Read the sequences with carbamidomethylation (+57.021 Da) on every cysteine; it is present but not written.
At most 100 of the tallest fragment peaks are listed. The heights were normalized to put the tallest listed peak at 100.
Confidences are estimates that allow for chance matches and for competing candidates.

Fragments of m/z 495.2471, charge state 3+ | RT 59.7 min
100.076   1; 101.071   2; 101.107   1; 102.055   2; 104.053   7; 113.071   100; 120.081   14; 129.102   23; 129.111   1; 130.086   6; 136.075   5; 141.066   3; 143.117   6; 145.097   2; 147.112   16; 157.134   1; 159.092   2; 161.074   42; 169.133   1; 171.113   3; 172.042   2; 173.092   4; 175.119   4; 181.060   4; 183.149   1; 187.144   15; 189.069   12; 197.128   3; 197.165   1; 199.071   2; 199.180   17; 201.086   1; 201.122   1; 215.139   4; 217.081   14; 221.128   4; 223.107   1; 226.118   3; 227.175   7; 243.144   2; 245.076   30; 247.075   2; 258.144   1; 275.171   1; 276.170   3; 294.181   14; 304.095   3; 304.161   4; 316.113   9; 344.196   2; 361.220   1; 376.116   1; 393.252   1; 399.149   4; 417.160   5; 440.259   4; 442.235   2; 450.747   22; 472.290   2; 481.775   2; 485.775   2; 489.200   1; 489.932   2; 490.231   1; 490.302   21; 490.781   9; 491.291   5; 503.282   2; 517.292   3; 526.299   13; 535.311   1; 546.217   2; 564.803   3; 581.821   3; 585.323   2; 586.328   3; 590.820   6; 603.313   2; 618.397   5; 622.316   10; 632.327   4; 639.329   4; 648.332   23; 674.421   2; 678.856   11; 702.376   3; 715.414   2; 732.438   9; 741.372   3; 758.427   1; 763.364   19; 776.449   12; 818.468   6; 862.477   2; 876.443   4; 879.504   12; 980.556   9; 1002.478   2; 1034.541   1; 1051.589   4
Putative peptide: GMDEATFNKPVFK
Conf.: 99%
Modifications: none
Elemental formula: C67H102N16O20S
Theoretical neutral mass: 1482.7177 Da
Precursor error: +1.2 ppm
Share of listed intensity explained: 44%
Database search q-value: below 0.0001
Neutral mass: 1482.719 Da
Labelled peaks: imm K (101.11), imm E (102.06), imm M (104.05), imm F (120.08), y1-H2O+ (129.10), y1-NH3+ (130.09), y1+ (147.11), a2+ (161.07), b2+ (189.07), y3++ (197.13), y2-H2O+ (276.17), y2+ (294.18), b3+ (304.10), internal DEA (316.11), internal PVF (344.20), internal MDE (376.12), y3+ (393.25), internal DEAT (417.16), y7++ (440.26), y4-H2O+ (472.29), y8-H2O++ (481.78), b9-NH3++ (489.20), y4+ (490.30), y8++ (490.78), y9-H2O++ (517.29), y9++ (526.30), y10-H2O++ (581.82), y10++ (590.82), y5+ (618.40), y11-H2O++ (639.33), y11++ (648.33), y6-NH3+ (715.41), y6+ (732.44), y7-NH3+ (862.48), y7+ (879.50), y8+ (980.56), y9+ (1051.59)

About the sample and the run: The sample material stems from Marchantia polymorpha. Conditions of this sample: run type: fraction series; material: thallus with rhizoids; pooled conditions: Tak-1, Tak-2, Mpfer-1, Mpmri-1; extract: strong cation exchange fractionation; fraction: SCX fraction 8. Enzyme used for proteolysis: trypsin. Fragment spectra were generated by HCD and measured on Q Exactive Plus.